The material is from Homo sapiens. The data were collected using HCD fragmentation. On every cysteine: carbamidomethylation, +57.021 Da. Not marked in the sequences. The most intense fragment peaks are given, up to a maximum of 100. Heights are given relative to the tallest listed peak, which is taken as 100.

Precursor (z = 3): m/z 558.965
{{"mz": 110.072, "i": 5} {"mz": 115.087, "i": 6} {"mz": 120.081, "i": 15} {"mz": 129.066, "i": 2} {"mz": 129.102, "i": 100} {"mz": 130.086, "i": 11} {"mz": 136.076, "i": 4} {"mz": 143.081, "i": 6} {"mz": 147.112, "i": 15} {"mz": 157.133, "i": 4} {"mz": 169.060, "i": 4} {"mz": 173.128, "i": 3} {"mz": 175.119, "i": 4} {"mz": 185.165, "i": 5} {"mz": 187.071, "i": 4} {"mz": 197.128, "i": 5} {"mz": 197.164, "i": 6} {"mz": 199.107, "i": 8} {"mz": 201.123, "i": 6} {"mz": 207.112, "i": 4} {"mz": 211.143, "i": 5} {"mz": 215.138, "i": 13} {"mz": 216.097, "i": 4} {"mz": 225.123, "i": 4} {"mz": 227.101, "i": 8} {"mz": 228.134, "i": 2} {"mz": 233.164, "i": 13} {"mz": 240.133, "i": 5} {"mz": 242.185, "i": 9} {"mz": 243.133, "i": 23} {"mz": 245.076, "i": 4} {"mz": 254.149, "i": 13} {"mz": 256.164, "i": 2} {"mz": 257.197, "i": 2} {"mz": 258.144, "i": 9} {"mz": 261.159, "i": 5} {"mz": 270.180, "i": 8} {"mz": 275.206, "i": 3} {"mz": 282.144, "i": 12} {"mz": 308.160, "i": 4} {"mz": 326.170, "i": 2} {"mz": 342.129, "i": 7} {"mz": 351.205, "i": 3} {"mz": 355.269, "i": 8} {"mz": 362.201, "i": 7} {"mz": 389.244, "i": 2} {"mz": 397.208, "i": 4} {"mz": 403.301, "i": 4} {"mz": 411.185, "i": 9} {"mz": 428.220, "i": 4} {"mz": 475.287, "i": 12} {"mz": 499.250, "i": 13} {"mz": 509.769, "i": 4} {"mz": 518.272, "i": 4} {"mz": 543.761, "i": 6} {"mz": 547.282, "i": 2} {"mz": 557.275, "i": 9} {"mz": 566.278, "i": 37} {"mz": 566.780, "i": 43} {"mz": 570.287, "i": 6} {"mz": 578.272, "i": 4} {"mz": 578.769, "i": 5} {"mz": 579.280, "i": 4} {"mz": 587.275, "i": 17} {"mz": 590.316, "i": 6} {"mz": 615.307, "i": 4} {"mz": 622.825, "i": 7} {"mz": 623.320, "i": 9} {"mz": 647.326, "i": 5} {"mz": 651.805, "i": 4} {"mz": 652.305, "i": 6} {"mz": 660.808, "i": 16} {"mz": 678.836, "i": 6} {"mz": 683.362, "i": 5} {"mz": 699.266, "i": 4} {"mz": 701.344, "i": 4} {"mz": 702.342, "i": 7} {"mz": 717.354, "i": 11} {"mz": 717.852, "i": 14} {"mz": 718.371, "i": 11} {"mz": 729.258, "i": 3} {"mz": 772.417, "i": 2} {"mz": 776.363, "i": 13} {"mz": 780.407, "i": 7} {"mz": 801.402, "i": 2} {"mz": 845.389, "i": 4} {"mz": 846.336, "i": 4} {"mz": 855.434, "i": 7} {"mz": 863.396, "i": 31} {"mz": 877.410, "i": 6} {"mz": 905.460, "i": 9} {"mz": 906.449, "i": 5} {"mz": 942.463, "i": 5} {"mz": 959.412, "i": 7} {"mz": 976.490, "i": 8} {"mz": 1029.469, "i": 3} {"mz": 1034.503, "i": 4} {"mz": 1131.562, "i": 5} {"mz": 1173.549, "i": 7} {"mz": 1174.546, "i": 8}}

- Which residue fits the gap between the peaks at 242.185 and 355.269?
  The gap comes to 113.084. The residue that fits is leucine or isoleucine (L/I), residue mass 113.084.

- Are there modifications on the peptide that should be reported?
  None.

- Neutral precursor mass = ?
  It comes to 1673.873 Da, via (m/z − 1.00728) × 3.

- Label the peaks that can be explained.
  147.112: y1
362.201: y3
475.287: y4
590.316: y5
718.371: y6
855.434: y7
428.220: y7^2
942.463: y8
543.761: y10^2
1173.549: y11
587.275: y11^2
660.808: y12^2
717.354: y13^2
242.185: b2
355.269: b3
129.102: y1-H2O
130.086: y1-NH3
258.144: y2-NH3
701.344: y6-NH3
578.272: y11-H2O^2
578.769: y11-NH3^2
651.805: y12-H2O^2
652.305: y12-NH3^2
110.072: H immonium
120.081: F immonium
717.852: y13^2 iso1
1174.546: y11 iso1

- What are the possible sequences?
  - IKIFSGSSHQDLSQK: 0.99